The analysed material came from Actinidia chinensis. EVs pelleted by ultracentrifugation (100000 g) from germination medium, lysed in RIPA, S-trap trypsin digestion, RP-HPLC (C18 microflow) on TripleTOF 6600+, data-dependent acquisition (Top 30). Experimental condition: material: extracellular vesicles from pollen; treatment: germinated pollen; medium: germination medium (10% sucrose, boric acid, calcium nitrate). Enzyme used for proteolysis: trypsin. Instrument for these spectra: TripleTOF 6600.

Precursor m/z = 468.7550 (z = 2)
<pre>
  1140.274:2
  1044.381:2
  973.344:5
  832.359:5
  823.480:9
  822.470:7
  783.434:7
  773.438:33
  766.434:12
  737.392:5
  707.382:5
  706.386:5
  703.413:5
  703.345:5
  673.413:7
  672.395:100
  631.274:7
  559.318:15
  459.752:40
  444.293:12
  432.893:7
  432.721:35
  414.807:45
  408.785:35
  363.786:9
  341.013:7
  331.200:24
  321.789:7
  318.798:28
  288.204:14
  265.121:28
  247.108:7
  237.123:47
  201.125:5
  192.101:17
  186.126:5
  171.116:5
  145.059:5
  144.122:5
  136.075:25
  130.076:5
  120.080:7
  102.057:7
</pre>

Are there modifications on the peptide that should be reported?
Modifications to report: none.

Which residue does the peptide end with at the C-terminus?
Lysine (K).

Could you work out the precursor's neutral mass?
Neutral mass: 935.495 Da; formula: (m/z − 1.00728) × 2.

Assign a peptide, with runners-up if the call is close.
- YTIDLPSK 0.99

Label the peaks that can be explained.
136.075 immonium Y; 237.123 a2; 247.108 b2-H2O; 265.121 b2; 331.200 y3; 444.293 y4; 459.752 parent-H2O++; 559.318 y5; 672.395 y6; 773.438 y7

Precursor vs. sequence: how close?
Calculated m/z 468.7555 implies an error of -1.0 ppm.